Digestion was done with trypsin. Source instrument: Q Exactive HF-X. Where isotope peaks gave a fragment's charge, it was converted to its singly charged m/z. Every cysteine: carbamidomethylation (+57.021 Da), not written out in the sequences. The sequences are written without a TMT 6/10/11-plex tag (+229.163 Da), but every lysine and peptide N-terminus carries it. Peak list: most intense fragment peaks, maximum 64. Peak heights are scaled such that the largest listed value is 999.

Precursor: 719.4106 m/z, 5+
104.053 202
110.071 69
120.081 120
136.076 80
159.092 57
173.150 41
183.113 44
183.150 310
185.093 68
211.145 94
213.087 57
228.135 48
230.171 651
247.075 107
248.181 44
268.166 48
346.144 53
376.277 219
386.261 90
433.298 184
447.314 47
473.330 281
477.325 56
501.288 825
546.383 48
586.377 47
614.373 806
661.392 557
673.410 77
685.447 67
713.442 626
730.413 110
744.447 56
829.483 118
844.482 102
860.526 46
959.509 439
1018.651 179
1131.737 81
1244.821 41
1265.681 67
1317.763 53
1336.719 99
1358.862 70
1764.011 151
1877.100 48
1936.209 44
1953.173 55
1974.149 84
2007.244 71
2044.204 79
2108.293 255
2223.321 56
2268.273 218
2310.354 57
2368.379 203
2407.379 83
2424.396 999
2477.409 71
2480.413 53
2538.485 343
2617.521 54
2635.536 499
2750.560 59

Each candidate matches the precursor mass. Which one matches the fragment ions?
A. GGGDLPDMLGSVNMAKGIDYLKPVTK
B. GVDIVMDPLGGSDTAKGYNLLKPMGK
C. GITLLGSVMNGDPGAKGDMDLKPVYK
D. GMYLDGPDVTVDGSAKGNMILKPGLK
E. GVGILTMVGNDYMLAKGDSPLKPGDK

GVDIVMDPLGGSDTAKGYNLLKPMGK, listed as B. Counting the matched b and y ions gives 2 for A, 20 for B, 1 for C, 2 for D and 2 for E.

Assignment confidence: 99%
Peak assignments:
- y17, 2424.396
- b3, 501.288
- b4, 614.373
- intact tag, 230.171
- b5, 713.442
- y4, 661.392
- b7, 959.509
- internal PL-CO, 183.150
- y13, 2108.293
- y1, 376.277
- immonium M, 104.053
- y2, 433.298
- y5, 1018.651
- internal MD, 247.075
- b6, 844.482
- internal PL, 211.145
- b2, 386.261
- y17-NH3, 2407.379
- y6, 1131.737
- immonium Y, 136.076
- y12, 2007.244
- y8, 1358.862
- internal DP-CO, 185.093
- a5, 685.447
- b11-H2O, 1265.681
- internal DP, 213.087
- y15, 2310.354
- y14, 2223.321
- y19-NH3, 2617.521
- internal VMD, 346.144
- y19(2+), 1317.763
- internal NL, 228.135
- internal PLG, 268.166
- a4, 586.377
- y11, 1936.209
- y7, 1244.821